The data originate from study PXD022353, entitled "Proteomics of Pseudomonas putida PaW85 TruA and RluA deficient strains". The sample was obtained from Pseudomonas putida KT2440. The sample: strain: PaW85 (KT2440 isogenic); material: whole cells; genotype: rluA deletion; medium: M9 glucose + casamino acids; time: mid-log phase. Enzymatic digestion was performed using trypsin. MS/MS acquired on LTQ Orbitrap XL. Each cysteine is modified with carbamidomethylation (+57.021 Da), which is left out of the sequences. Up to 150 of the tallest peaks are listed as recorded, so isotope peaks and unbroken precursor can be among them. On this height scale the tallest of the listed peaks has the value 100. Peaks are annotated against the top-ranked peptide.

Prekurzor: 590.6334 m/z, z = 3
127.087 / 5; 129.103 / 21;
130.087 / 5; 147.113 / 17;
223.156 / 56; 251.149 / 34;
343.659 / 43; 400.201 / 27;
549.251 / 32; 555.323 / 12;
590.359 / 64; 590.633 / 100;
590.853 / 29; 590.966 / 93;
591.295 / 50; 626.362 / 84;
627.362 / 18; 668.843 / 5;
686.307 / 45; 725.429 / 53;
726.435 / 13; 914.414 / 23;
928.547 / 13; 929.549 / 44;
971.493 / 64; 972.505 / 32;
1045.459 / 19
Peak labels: 147.113 is y1+; 549.251 is y5+; 686.307 is y6+; 343.659 is y6++; 400.201 is y7++; 914.414 is y8+; 1045.459 is y9+; 555.323 is b5+; 626.362 is b6+; 725.429 is b7+; 971.493 is b9+; 668.843 is b12++; 129.103 is y1-H2O+; 130.087 is y1-NH3+; 127.087 is b2-NH3++; 590.633 is prec+++; 223.156 is internal IH-CO; 251.149 is internal IH; 590.966 is prec+++ isotope; 591.295 is prec+++ 2nd isotope; 627.362 is b6+ isotope; 726.435 is b7+ isotope
Possible identities:
  LRGEVAVMDIHDETGK	firm
Modified residues: none
Chemical formula: C74H124N22O26S
Precursor mass error: +0.3 ppm
Order not shown by the fragments: L1-V5, E13-G15